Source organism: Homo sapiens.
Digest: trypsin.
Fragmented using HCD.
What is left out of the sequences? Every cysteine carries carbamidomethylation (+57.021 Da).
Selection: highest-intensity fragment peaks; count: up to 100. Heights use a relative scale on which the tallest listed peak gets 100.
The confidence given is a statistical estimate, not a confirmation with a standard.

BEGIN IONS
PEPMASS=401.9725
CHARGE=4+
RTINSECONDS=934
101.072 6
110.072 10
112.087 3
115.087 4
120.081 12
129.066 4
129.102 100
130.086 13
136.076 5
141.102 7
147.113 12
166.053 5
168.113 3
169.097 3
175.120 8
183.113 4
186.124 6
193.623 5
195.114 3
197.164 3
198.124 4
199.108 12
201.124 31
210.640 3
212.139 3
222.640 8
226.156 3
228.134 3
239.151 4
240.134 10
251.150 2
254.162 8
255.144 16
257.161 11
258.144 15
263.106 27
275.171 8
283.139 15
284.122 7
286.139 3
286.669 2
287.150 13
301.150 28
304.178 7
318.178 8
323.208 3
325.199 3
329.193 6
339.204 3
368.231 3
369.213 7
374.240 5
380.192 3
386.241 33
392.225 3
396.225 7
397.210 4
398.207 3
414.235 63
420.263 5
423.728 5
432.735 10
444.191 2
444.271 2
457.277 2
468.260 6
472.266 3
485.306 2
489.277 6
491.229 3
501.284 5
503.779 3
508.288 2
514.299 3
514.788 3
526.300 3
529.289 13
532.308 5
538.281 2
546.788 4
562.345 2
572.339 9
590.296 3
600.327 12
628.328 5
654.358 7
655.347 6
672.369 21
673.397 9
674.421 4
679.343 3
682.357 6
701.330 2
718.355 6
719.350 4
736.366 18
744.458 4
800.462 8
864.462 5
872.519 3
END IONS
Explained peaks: 147.11 -> y1, 275.17 -> y2, 374.24 -> y3, 532.31 -> y5, 679.34 -> y6, 736.37 -> y7, 864.46 -> y8, 432.74 -> y8(2+), 489.28 -> y9(2+), 546.79 -> y10(2+), 186.12 -> b2, 301.15 -> b3, 414.24 -> b4, 628.33 -> b6, 129.10 -> y1-H2O, 130.09 -> y1-NH3, 257.16 -> y2-H2O, 258.14 -> y2-NH3, 457.28 -> y4-H2O, 514.30 -> y5-H2O, 672.37 -> y7-CH4SO, 718.36 -> y7-H2O, 800.46 -> y8-CH4SO, 423.73 -> y8-H2O(2+), 514.79 -> y10-CH4SO(2+), 538.28 -> y10-NH3(2+), 168.11 -> b2-H2O, 169.10 -> b2-NH3, 283.14 -> b3-H2O, 284.12 -> b3-NH3, 396.23 -> b4-H2O, 397.21 -> b4-NH3, 199.11 -> b4-NH3(2+), 386.24 -> a4, 286.14 -> GDI internal, 101.07 -> Q immonium
Candidate: KGDIVDIKGM(ox)GTVQK
Conf.: 99%
Modified residues: oxidation on M10; Theoretical neutral mass: 1603.8603 Da; Share of listed intensity explained: 55%; Measured neutral mass: 1603.861 Da; Stretches of unproven order: K1-G2, G11-T12